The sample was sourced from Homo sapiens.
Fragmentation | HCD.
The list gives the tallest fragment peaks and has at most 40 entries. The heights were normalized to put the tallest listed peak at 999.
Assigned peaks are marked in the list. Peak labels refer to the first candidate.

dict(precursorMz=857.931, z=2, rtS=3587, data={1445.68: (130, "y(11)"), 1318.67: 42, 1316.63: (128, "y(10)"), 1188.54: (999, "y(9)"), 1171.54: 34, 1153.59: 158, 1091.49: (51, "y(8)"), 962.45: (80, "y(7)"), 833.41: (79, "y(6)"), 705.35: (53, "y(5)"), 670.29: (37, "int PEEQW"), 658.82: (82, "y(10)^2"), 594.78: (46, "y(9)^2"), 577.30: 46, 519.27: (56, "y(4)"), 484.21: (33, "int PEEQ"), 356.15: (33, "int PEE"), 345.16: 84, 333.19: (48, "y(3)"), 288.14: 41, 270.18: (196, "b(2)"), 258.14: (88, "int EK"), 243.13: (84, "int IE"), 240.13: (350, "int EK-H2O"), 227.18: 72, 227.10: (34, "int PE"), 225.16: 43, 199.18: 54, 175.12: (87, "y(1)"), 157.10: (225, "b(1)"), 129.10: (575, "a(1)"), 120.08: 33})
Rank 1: [Carbamyl]-IIEKPEEQWWSAR (99%)
Chemical formula: C78H115N21O23
Calculated mass: 1713.8475 Da
Protein: Crk-like protein (CRKL, P46109)
Position in protein: 152-164
Species: Homo sapiens
Neutral mass: 1713.847 Da
Order not fixed by the main ion series: S11-A12